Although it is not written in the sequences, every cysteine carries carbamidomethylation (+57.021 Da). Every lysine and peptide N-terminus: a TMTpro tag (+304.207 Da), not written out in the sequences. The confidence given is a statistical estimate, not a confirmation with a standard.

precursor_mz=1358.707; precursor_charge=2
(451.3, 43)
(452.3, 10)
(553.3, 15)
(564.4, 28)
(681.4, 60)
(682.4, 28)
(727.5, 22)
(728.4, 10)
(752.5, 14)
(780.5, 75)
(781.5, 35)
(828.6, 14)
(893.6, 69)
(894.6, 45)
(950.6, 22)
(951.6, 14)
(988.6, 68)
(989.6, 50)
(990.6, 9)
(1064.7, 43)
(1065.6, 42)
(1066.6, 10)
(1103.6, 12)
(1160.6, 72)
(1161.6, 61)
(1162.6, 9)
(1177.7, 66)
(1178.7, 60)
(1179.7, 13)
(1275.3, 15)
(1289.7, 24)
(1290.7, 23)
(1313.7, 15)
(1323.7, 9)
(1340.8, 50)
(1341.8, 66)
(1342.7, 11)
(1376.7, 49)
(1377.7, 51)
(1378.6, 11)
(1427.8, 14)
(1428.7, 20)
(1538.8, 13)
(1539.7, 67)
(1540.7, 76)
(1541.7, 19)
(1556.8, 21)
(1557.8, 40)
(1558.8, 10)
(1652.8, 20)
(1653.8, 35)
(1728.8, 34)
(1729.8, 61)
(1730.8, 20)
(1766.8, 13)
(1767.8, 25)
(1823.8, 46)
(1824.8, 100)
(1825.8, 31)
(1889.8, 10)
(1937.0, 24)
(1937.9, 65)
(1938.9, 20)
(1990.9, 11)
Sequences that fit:
1. TFQVLGNLYSEGDCTYLK (prob. 99%)
Formula: C110[13C]14H192N24[15N]4O37S; Intensity explained: 69%; Bonds covered: 16 of 17; Protein: Methylcrotonoyl-CoA carboxylase subunit alpha, mitochondrial (MCCC1, Q96RQ3); Position in protein: 582-599; Stretches of unproven order: T1-F2
Fragment annotation:
  1540.7 y10 isotope
  780.5 b4
  1160.6 y7
  893.6 b5
  988.6 y5
  1539.7 y10
  1177.7 b8
  1161.6 y7 isotope
  681.4 b3
  1178.7 b8 isotope
  1377.7 y9 isotope
  989.6 y5 isotope
  1340.8 b9
  1376.7 y9
  1823.8 y13
  894.6 b5 isotope
  1064.7 b7
  451.3 y1
  781.5 b4 isotope
  1728.8 b13
  682.4 b3 isotope
  564.4 y2
  1937.0 y14
  1289.7 y8
  1290.7 y8 isotope
  727.5 y3
  950.6 b6
  1556.8 b11
  1652.8 y11
  553.3 b2
  828.6 y4
  752.5 a4
  951.6 b6 isotope
  1427.8 b10
  1538.8 b11-H2O
  1766.8 y12
  1103.6 y6
  452.3 y1 isotope
  728.4 y3 isotope
  1323.7 b9-NH3

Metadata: The sample originates from Homo sapiens. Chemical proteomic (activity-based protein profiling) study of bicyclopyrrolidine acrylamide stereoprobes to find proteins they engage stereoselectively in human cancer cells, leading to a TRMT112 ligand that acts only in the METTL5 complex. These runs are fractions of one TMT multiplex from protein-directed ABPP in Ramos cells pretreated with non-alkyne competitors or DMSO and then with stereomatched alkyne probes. Sample conditions: strain: Ramos; material: cells; extract: streptavidin enrichment of probe-labelled proteins (protein-directed ABPP); method: TMT multiplex, MS3, Orbitrap; multiplexed conditions: DMSO or competitors FWG-1A, FWG-1B, FWG-2A, FWG-2B (50 µM, 3 h) followed by alkyne probes FWG-3A, FWG-3B, FWG-4A, FWG-4B (10 µM, 1 h); fraction: 09. Cleaved with trypsin. MS2 fragmentation method: CID. Expect fragment mass errors of up to 0.5 m/z.